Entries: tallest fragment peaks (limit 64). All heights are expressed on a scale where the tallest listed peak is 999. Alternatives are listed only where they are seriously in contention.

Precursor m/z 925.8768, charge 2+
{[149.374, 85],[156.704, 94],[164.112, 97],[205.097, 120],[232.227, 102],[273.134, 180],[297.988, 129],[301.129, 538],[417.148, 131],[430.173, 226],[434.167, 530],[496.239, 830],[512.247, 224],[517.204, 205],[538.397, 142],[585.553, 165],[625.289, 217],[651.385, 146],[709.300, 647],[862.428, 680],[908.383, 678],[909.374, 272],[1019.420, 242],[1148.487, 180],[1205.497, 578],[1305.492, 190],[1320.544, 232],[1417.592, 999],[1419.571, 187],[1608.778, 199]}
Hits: {"FGNDPDGENTYESSYR": "90%"}
PTMs: none
Explained intensity: 44%
Backbone bonds with an ion: 6 of 15
Order taken from the database: F1-G2, N3-D4, E8-E12, S13-R16
Fragment ions: 205.097 b2 | 301.129 b3-H2O | 434.167 b4 | 512.247 y4 | 709.300 y12^2 | 1148.487 y9 | 1205.497 y10 | 1320.544 y11 | 1417.592 y12

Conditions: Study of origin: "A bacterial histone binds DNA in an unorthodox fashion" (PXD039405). Sample details: organism: Bdellovibrio bacteriovorus; material: cells; extract: whole cell extract; method: Q Exactive, HCD, 120 min gradient. Peptides were produced with trypsin as the protease. Ion dissociation was performed by HCD.